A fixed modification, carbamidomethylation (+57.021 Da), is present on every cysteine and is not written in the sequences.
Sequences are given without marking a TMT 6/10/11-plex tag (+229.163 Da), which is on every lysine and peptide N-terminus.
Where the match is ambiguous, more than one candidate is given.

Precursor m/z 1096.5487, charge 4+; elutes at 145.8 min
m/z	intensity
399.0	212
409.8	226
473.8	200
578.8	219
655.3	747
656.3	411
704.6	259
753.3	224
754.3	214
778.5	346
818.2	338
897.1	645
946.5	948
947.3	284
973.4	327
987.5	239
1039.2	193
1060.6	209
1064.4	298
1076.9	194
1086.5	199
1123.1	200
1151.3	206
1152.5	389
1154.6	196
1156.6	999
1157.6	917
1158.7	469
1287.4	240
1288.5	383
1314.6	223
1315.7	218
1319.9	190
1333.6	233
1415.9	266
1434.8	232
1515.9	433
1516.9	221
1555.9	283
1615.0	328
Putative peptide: SAPVAYQPIPTAEPSAPPM(ox)GVPAEYTPSPSSYNQPQVQAL
Probability correct: 60%
Measured neutral mass: 4382.166 Da
Annotated peaks:
mz,ion
409.8,b6^2+
473.8,b7^2+
578.8,b9^2+
655.3,y6 or b5
818.2,b6
946.5,b7
947.3,b7 isotope
1060.6,y9
1154.6,b21^2+
1156.6,b9
1157.6,b9 isotope
1314.6,y12-NH3
1315.7,y12-NH3 isotope
1434.8,b26^2+
1515.9,y14
1516.9,y14 isotope

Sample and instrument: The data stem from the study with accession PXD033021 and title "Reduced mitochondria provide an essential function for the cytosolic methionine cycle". Sample origin: Paratrimastix pyriformis. Sample details: material: cells; tmt channels: differential centrifugation subcellular fractions (LOPIT). The protease here was trypsin. Spectra were recorded on Orbitrap Fusion using CID fragmentation. Low-resolution MS/MS; allow 0.5 m/z on fragment masses.